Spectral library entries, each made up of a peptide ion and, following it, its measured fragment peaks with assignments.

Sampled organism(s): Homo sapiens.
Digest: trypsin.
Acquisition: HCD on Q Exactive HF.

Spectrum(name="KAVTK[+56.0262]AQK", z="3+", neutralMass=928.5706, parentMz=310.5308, peakList=[(69.071,3),(70.066,7),(72.082,12,"immonium V"),(74.061,16,"y1²⁺"),(84.045,12,"immonium Q-NH3"),(84.082,100,"immonium K-NH3"),(86.097,22),(89.072,4),(101.060,3),(101.072,5,"immonium Q"),(101.108,4,"a1"),(102.056,4),(104.054,3),(110.072,3),(112.088,4),(120.081,4),(129.103,38,"y1-H2O"),(130.087,13,"y1-NH3"),(136.076,2),(140.107,58),(143.118,12),(147.113,18,"y1"),(155.118,3),(171.114,3),(175.119,14),(182.130,3,"b2-H2O"),(183.077,5),(183.113,6,"b2-NH3"),(183.150,4),(200.104,8),(200.139,6,"b2"),(240.134,4),(241.628,3),(255.109,3),(256.165,3),(257.162,5,"y2-H2O"),(258.145,14,"y2-NH3"),(268.141,3),(272.135,6),(275.173,5,"y2"),(281.142,4),(281.197,4,"b3-H2O"),(282.180,4,"b3-NH3"),(286.180,5),(289.162,17),(299.208,10,"b3"),(303.238,3),(329.188,3,"y3-NH3"),(333.187,3),(346.209,19,"y3"),(373.261,3),(382.245,6,"b4-H2O"),(383.170,6),(399.275,7),(400.253,7,"b4"),(402.250,5),(417.285,18),(448.217,8),(457.227,11),(484.219,3),(493.215,4),(512.210,7),(529.242,2),(530.328,5,"y4")])
Est. probability: 0.90